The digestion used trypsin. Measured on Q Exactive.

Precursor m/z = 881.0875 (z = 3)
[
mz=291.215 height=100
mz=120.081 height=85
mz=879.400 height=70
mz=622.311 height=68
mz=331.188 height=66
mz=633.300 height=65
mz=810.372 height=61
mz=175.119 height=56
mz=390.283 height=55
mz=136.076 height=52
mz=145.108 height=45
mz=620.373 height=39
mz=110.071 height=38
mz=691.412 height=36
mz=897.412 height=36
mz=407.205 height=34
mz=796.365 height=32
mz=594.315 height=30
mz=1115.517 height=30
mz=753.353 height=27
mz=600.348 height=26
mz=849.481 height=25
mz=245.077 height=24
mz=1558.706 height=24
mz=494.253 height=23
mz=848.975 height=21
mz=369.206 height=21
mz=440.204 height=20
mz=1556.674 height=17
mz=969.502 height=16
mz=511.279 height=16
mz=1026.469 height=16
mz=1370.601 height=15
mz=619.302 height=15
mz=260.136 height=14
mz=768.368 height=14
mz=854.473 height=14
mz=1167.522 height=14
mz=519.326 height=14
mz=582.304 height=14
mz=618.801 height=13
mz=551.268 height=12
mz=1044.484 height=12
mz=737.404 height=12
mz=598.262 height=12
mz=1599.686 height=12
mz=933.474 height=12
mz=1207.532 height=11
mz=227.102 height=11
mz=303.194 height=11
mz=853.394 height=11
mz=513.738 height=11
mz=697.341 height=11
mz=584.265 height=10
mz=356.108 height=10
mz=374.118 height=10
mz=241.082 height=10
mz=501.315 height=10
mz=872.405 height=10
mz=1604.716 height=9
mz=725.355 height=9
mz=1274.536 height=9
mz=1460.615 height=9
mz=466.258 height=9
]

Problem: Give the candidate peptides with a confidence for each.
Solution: [iTRAQ4plex]-DFPEYTFAIADEEDYATEVK[iTRAQ4plex], high

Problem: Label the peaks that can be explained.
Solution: 291.215 y1, 390.283 y2, 519.326 y3, 620.373 y4, 691.412 y5, 854.473 y6, 969.502 y7, 260.136 b1, 407.205 b2, 633.300 b4, 796.365 b5, 897.412 b6, 1044.484 b7, 1115.517 b8, 501.315 y3-H2O, 879.400 b6-H2O, 1026.469 b7-H2O, 768.368 a5, 227.102 internal PE, 245.077 internal DE, 356.108 internal DEE-H2O, 374.118 internal DEE, 120.081 imm(F), 136.076 imm(Y), 145.108 intact tag

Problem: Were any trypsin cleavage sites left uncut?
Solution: No site was missed.

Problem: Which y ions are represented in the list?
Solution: y1, y2, y3, y4, y5, y6 and y7.